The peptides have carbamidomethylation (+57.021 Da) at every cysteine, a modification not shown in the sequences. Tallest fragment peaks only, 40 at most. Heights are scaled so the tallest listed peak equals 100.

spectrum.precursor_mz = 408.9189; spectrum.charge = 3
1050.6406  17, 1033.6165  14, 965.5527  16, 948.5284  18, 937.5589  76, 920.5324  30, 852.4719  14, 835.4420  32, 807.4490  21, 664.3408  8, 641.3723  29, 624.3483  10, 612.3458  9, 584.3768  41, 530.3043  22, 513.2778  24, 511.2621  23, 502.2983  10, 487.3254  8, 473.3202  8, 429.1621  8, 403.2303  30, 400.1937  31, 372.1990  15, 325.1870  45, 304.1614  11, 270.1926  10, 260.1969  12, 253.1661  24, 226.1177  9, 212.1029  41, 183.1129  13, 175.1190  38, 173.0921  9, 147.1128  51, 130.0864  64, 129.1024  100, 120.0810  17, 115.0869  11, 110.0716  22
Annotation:
  129.1024 y1-H2O
  130.0864 y1-NH3
  147.1128 y1
  212.1029 internal PN
  253.1661 b2-NH3
  260.1969 y2
  270.1926 b2
  325.1870 internal PNL
  400.1937 internal REN
  487.3254 y4
  513.2778 b4
  584.3768 y5
  624.3483 b5-NH3
  641.3723 b5
  835.4420 b7-NH3
  852.4719 b7
  937.5589 a8
  948.5284 b8-NH3
  965.5527 b8
Possible sequences:
* IRENKPNLIK [0.99]
Theoretical neutral mass: 1223.7350 Da
Precursor error: -0.1 ppm
Share of listed intensity explained: 65%
Bonds covered: 7 of 9
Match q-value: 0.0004

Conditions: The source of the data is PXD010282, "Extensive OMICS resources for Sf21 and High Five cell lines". Species in the dataset: Spodoptera frugiperda and Trichoplusia ni. Sample conditions: strain: Sf21; material: cells; extract: tryptic peptides, high pH reversed-phase prefractionated; method: MaxQuant Andromeda peak list, HCD FTMS. The proteins were cleaved with trypsin. Charge deconvolution was applied to those fragments whose charge was readable.